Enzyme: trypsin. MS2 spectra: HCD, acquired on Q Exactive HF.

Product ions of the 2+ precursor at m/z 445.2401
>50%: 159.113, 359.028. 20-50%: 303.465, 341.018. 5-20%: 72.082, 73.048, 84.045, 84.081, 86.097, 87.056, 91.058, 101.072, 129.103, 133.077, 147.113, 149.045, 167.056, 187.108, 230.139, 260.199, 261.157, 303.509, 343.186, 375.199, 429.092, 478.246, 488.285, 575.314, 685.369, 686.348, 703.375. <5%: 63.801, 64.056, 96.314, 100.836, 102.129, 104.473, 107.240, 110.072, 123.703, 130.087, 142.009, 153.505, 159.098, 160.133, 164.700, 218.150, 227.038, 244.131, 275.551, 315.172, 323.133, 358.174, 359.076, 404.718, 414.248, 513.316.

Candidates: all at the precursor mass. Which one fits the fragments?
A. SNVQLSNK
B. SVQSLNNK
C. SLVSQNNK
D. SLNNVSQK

B (SVQSLNNK). Matched b and y ions stand at 2 for A, 8 for B, 3 for C and 3 for D.

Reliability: almost certain
Interpreted peaks: imm. V 72.082, imm. Q-NH3 84.045, imm. K-NH3 84.081, imm. L/I 86.097, imm. N 87.056, imm. Q 101.072, y1-H2O 129.103, y1-NH3 130.087, y1 147.113, a2 159.113, b2 187.108, y2-NH3 244.131, y2 261.157, b3 315.172, y6-H2O^2 343.186, y3-NH3 358.174, y3 375.199, y4 488.285, y5 575.314, y6-H2O 685.369, y6-NH3 686.348, y6 703.375